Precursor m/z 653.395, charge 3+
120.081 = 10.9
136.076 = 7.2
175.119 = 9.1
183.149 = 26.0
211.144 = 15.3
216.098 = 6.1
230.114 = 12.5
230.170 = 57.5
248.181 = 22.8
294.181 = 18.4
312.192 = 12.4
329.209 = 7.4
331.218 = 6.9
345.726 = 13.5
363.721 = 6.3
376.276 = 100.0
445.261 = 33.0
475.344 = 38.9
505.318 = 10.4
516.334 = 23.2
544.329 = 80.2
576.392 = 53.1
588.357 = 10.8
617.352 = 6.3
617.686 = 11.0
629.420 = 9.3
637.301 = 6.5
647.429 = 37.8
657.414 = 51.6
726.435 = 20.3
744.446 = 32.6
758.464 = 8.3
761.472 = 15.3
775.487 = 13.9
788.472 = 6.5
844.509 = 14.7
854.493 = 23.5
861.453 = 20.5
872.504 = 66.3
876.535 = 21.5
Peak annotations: 376.276 [y1+], 475.344 [y2+], 576.392 [y3+], 647.429 [y4+], 775.487 [y5+], 876.535 [y6+], 331.218 [b1+], 445.261 [b2+], 544.329 [b3+], 657.414 [b4+], 744.446 [b5+], 872.504 [b6+], 629.420 [y4-H2O+], 758.464 [y5-NH3+], 726.435 [b5-H2O+], 854.493 [b6-H2O+], 516.334 [a3+], 844.509 [a6+], 183.149 [PL-CO internal], 211.144 [PL internal], 216.098 [SQ internal], 230.114 [TQ internal], 294.181 [PLT-H2O internal], 312.192 [PLT internal], 230.170 [cleaved tag]
Sequence: (tmt)-TNVLSQPLTQATVK(tmt) 99%
Modifications: a TMT 6/10/11-plex tag on the N-terminus and a TMT 6/10/11-plex tag on K14
Elemental formula: C81[13C]8H154N20[15N]2O26
Cleavages seen: 12 of 13
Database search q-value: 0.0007
From protein: Dolichyl-diphosphooligosaccharide--protein glycosyltransferase subunit 2 (RPN2, P04844)
Protein's organism: Homo sapiens
Stretches of unproven order: P7-L8

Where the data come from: The sample comes from Homo sapiens. Recorded for this sample: material: lung tissue; clinical group: never-smoker lung adenocarcinoma without EGFR or ALK alteration; extract: tryptic peptides, high-pH reversed-phase fraction, global proteome; fraction: 17. Protease: trypsin. Recorded with HCD fragmentation (instrument: Q Exactive).